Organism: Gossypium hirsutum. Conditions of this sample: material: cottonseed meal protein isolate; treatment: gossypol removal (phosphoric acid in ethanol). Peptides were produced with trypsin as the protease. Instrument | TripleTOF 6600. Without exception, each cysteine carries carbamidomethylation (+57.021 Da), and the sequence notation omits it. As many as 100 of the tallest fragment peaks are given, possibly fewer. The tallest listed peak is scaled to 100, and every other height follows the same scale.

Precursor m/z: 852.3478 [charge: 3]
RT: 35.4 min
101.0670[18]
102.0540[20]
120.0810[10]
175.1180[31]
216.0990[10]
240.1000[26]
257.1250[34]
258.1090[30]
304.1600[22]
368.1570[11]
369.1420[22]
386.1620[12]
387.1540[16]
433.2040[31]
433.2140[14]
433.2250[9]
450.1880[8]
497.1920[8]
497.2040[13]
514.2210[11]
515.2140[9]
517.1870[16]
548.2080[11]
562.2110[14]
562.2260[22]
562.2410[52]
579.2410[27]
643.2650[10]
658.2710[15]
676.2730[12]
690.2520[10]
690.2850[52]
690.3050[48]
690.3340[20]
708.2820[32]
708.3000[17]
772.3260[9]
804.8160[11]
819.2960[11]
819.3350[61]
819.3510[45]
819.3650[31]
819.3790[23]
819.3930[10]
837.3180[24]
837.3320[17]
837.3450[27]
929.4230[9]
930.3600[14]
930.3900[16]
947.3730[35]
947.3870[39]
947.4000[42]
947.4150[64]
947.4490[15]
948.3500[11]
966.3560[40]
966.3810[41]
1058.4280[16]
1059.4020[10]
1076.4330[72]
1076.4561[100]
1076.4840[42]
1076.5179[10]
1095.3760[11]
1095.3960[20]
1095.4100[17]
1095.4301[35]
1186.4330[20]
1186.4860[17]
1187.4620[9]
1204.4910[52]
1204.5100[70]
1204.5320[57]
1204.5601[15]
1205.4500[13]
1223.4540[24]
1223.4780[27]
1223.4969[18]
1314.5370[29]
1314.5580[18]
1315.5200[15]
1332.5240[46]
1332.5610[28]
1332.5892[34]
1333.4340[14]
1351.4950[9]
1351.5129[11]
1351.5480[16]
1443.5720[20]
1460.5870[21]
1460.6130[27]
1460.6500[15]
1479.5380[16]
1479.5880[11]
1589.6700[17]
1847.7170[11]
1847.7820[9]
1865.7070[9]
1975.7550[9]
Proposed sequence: QSSFEEEEEQQQEQEQEEER
Confidence: very high
Molecular formula: C101H151N29O49; Calculated monoisotopic mass: 2554.0215 Da; Precursor error: +0.0 ppm; Cleavages seen: 16 of 19; Neutral mass: 2554.022 Da; Residues whose order the peaks leave open: Q1-S2, S3-E5
Peaks accounted for: 102.0540: imm(E), 120.0810: imm(F), 175.1180: y1, 216.0990: b2, 240.1000: internal EQ-H2O, 257.1250: internal QQ, 258.1090: internal EQ, 304.1600: y2, 369.1420: internal EEQ-H2O, 387.1540: internal EEQ, 433.2040: y3, 562.2110: b5-NH3, 562.2410: y4, 579.2410: b5, 658.2710: y10-NH3^2, 690.2850: b6-H2O, 690.3050: y5, 708.2820: b6, 819.3510: y6, 837.3320: b7, 930.3900: y7-NH3, 947.4000: y7, 948.3500: b8-H2O, 966.3810: b8, 1058.4280: y8-H2O, 1059.4020: y8-NH3, 1076.4561: y8, 1095.4100: b9, 1186.4860: y9-H2O, 1187.4620: y9-NH3, 1204.5100: y9, 1205.4500: b10-H2O, 1223.4780: b10, 1314.5580: y10-H2O, 1315.5200: y10-NH3, 1332.5610: y10, 1351.5129: b11, 1443.5720: y11-NH3, 1460.6130: y11, 1479.5880: b12, 1589.6700: y12, 1847.7170: b15-H2O, 1847.7820: y14, 1865.7070: b15, 1975.7550: b16-H2O